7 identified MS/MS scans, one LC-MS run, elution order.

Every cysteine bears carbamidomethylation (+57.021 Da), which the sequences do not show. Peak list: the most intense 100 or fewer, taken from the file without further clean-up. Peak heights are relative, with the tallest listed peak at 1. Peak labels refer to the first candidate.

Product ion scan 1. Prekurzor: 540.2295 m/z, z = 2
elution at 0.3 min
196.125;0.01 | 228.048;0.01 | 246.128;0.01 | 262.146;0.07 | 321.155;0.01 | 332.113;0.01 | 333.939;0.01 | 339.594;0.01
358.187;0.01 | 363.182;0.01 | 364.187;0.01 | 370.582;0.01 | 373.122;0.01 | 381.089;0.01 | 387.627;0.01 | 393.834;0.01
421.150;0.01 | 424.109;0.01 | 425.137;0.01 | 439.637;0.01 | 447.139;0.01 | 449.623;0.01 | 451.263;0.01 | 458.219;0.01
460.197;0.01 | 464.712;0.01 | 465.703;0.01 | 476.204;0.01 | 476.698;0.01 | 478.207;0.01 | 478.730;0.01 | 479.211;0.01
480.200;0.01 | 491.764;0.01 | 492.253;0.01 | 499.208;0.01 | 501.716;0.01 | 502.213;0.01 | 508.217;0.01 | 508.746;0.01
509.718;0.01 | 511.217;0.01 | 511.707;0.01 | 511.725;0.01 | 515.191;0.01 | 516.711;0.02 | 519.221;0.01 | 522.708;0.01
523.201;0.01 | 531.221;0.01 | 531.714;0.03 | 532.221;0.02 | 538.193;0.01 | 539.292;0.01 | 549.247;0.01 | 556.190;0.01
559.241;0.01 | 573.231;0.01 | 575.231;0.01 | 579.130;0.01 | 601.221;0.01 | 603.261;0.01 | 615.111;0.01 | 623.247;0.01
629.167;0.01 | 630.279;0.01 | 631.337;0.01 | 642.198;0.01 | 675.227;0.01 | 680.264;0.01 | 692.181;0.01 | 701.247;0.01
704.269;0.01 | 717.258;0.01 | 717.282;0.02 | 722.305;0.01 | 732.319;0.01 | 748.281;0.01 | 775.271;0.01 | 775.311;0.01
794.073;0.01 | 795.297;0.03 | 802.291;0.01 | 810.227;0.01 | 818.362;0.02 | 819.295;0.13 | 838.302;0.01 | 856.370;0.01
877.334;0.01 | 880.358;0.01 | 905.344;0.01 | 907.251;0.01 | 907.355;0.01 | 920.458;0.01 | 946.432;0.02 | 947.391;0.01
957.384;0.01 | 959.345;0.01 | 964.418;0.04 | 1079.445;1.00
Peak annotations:
mz,ion
363.182,y3 +GMR
478.207,y4 +D
964.418,y8
332.113,b3 +DES
717.282,b6 +NRD
905.344,b8 +GM
460.197,y4-18
818.362,y7-17
946.432,y8-18
947.391,y8-17
531.221,precursor-18^2
531.714,precursor-17^2
532.221,precursor-17^2 isotope
Potential peptides:
1. DESNRDGMR - 90%
Monoisotopic mass: 1078.4462 Da
Backbone bonds with an ion: 5 of 8
Species: Caulobacter vibrioides
Probable second peptide in the scan: ERGDDMDSR, charge 2, m/z 540.72; its peaks: y4 508.217, b5 573.231, y5 623.247, b6 704.269, y7 795.297, b7 819.295

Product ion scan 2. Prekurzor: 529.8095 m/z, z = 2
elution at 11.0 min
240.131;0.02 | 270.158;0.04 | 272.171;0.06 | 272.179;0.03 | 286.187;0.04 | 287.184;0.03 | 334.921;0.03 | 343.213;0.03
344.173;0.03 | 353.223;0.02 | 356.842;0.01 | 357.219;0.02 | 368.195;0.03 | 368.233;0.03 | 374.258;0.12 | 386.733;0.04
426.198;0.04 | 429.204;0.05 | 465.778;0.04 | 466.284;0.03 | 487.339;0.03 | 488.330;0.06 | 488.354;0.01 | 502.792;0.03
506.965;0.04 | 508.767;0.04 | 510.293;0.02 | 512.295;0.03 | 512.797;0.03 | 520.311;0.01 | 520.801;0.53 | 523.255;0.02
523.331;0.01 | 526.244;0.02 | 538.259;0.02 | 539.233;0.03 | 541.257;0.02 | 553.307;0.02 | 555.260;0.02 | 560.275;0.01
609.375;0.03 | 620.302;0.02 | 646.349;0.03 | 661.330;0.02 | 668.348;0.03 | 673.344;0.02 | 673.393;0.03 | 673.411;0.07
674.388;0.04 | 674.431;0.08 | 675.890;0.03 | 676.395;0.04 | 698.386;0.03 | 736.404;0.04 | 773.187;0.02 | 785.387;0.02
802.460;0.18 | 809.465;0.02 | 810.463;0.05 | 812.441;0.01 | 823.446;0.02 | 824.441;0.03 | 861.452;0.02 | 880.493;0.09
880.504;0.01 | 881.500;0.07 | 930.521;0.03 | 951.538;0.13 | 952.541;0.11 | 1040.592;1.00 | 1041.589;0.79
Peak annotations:
mz,ion
374.258,y3 +AKR
487.339,y4 +I
673.411,y5 +W
802.460,y6 +E
465.778,y7^2 +K
286.187,y2-17
357.219,y3-17
240.131,b2-17
368.195,b3-18
555.260,b4-17
668.348,b5-17
520.801,precursor-18^2
466.284,y7^2 isotope
Potential peptides:
1. QKEWIAKR - 99%
Monoisotopic mass: 1057.6033 Da
Backbone bonds with an ion: 5 of 7
Species: Caulobacter vibrioides

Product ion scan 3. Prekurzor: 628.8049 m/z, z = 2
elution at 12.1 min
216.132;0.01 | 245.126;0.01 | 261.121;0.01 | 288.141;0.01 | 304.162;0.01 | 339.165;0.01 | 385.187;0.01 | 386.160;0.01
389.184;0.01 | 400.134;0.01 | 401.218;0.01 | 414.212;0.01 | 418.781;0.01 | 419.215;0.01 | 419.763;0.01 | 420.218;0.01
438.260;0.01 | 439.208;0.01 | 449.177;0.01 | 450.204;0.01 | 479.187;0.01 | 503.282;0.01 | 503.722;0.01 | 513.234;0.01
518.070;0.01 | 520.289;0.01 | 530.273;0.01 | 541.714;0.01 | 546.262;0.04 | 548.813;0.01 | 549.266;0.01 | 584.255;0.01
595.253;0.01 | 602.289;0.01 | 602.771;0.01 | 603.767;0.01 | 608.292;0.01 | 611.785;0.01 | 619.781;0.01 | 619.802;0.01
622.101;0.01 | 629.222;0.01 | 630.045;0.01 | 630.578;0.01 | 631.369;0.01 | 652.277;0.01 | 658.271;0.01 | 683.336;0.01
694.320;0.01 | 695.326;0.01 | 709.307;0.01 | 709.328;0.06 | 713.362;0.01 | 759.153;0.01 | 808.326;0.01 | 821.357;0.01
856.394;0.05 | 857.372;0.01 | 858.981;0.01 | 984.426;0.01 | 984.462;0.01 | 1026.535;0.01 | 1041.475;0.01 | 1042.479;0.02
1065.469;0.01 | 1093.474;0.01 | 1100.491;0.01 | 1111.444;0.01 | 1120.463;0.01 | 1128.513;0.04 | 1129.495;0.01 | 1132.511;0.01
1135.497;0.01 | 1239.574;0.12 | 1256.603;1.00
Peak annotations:
mz,ion
304.162,y2 +ER
546.262,y5 +GAN
709.328,y6 +Y
856.394,y7 +F
984.462,y8 +Q
1041.475,y9 +G
1128.513,y10 +S
216.132,b2 +KS
401.218,b4 +GQ
530.273,b5-18
694.320,b6-17
1065.469,b10-17
619.802,precursor-18^2
1256.603,precursor
Potential peptides:
1. KSGQFYGANER - 90%
Monoisotopic mass: 1255.5945 Da
Backbone bonds with an ion: 7 of 10
Species: Caulobacter vibrioides

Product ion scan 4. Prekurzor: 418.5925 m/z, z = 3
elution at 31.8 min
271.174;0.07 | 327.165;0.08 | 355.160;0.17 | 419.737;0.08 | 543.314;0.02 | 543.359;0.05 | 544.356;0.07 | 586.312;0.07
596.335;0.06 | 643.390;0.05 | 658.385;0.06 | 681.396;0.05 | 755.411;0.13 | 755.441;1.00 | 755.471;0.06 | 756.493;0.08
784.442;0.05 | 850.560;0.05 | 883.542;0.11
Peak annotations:
mz,ion
543.359,y5
658.385,y6 +D
755.441,y7 +P
883.542,y8 +K
271.174,y2-17
355.160,int(PDAA)
Potential peptides:
1. SVALKPDAALLR - 90%
Monoisotopic mass: 1252.7503 Da
Backbone bonds with an ion: 4 of 11
Species: Caulobacter vibrioides

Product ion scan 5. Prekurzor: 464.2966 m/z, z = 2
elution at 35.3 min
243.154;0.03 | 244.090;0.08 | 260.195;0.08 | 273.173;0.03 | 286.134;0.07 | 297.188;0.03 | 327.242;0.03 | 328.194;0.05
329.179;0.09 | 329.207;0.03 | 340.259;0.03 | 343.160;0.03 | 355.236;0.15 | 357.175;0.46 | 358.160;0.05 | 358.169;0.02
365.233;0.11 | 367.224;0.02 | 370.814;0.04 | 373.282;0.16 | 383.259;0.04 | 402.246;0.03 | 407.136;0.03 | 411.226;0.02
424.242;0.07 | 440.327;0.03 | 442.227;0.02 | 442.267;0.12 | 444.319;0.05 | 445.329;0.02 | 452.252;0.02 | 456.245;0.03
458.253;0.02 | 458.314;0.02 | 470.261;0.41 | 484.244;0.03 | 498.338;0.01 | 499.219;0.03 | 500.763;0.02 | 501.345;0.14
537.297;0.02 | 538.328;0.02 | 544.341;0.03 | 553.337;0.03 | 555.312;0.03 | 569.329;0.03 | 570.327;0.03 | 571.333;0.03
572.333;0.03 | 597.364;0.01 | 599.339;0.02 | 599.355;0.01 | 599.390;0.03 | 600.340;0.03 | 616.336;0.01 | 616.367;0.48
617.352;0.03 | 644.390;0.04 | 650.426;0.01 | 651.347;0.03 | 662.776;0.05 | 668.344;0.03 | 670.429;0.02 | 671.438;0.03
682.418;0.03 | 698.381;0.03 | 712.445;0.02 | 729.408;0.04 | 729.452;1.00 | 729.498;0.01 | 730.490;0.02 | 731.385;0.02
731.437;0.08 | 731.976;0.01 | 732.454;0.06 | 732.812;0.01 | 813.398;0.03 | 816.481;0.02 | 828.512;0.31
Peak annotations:
mz,ion
260.195,y2 +LK
373.282,y3 +I
444.319,y4 +A
501.345,y5 +G
616.367,y6 +D
729.452,y7 +L
365.233,y7^2
828.512,y8 +V
555.312,b6
599.339,y6-17
537.297,b6-18
355.236,int(GAIL)
357.175,int(LDGA)
Potential peptides:
1. VVLDGAILK - 99%
Monoisotopic mass: 926.5801 Da
Backbone bonds with an ion: 7 of 8
Species: Caulobacter vibrioides

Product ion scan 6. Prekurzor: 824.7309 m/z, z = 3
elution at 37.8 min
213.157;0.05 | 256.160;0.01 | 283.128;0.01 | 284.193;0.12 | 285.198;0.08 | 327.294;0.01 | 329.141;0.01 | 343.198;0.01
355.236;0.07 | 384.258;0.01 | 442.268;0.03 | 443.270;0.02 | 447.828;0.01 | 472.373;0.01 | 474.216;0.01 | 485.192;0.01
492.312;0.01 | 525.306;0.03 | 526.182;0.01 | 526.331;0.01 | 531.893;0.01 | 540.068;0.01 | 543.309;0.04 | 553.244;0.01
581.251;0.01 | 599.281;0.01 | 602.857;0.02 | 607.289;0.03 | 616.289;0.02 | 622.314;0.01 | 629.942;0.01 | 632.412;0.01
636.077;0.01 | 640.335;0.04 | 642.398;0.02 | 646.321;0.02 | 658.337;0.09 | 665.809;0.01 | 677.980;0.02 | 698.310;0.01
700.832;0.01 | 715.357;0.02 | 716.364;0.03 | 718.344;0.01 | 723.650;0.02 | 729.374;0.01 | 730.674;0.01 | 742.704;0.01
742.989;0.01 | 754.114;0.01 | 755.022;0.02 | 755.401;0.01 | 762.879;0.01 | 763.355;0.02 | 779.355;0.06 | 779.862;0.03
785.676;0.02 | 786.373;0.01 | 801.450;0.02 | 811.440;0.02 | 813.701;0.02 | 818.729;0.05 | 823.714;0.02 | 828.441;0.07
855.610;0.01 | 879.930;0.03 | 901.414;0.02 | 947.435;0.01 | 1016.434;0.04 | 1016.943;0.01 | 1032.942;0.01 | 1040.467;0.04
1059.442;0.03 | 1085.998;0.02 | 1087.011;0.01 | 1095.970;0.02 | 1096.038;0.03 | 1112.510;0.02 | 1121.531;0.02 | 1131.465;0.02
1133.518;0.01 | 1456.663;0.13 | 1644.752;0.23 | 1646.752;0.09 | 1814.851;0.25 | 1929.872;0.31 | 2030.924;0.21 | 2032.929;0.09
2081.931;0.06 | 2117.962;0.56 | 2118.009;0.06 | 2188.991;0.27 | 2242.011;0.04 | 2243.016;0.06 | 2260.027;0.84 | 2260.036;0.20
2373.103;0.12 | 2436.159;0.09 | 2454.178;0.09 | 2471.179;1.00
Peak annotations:
mz,ion
763.355,y7
607.289,y11^2
1456.663,y14 +GAD
779.355,y15^2 +T
1644.752,y16 +S
1814.851,y18 +GL
1929.872,y19 +D
2030.924,y20 +T
2117.962,y21 +S
2188.991,y22 +A
2260.036,y23 +A
2373.103,y24 +I
213.157,b2 +VI
284.193,b3 +A
355.236,b4 +A
442.268,b5 +S
543.309,b6 +T
658.337,b7 +D
715.357,b8 +G
828.441,b9 +L
1085.998,y22-18^2
2242.011,y23-18
2243.016,y23-17
1121.531,y23-18^2
525.306,b6-18
640.335,b7-18
1040.467,b22-18^2
818.729,precursor-18^3
343.198,int(IAAS)
779.862,y15^2 isotope
Potential peptides:
1. VIAASTDGLSTGADEIAHASDDLSR - 99%
Monoisotopic mass: 2471.1776 Da
Backbone bonds with an ion: 13 of 24
Species: Caulobacter vibrioides

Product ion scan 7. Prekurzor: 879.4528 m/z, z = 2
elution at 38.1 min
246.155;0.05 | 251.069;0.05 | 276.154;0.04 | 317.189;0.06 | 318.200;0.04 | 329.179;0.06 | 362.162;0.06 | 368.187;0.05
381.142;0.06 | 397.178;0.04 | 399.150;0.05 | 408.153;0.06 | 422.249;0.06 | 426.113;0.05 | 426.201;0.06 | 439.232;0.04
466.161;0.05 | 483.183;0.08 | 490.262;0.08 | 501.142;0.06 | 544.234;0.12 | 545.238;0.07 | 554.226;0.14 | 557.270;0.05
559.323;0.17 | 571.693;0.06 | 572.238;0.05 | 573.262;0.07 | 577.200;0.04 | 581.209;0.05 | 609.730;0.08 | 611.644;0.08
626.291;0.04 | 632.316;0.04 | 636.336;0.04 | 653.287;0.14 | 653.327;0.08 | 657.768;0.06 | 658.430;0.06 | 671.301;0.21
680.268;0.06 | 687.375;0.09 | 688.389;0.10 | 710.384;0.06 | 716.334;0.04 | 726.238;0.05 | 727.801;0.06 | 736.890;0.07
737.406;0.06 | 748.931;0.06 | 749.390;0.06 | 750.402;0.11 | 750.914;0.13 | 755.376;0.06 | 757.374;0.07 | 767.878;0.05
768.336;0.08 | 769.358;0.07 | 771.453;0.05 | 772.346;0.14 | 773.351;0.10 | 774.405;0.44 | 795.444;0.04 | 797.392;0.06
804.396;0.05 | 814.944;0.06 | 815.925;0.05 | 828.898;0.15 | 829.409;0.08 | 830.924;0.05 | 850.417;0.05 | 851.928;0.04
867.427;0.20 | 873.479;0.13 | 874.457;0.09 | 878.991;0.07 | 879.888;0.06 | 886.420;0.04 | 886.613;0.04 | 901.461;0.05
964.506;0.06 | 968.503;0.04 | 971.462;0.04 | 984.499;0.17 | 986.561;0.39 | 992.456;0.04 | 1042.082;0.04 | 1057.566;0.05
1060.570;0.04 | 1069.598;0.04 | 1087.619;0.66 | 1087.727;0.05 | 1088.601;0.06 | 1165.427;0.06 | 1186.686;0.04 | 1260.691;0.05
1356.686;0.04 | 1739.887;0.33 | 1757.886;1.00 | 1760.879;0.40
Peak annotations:
mz,ion
246.155,y2 +AR
317.189,y3 +A
559.323,y5 +EI
687.375,y6 +Q
774.405,y7 +S
873.479,y8 +V
986.561,y9 +L
1087.619,y10 +T
1186.686,y11 +V
750.402,y15^2
814.944,y16^2 +E
572.238,b6
671.301,b7 +V
772.346,b8 +T
984.499,b10 +LV
757.374,y7-17
1069.598,y10-18
483.183,b5-18
554.226,b6-18
653.287,b7-18
867.427,b9-18
544.234,a6
545.238,a6 isotope
773.351,b8 isotope
Potential peptides:
1. EEQGGAVTLVSQEIAAR - 99%
Monoisotopic mass: 1756.8955 Da
Backbone bonds with an ion: 11 of 16
Species: Caulobacter vibrioides

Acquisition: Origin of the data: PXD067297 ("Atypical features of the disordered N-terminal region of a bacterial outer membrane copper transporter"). In terms of species, the sample is from Caulobacter vibrioides NA1000. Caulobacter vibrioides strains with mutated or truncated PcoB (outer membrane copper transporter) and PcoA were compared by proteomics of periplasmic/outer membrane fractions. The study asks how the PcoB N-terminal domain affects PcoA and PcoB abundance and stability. The digestion used trypsin. Spectra were acquired on timsTOF Pro.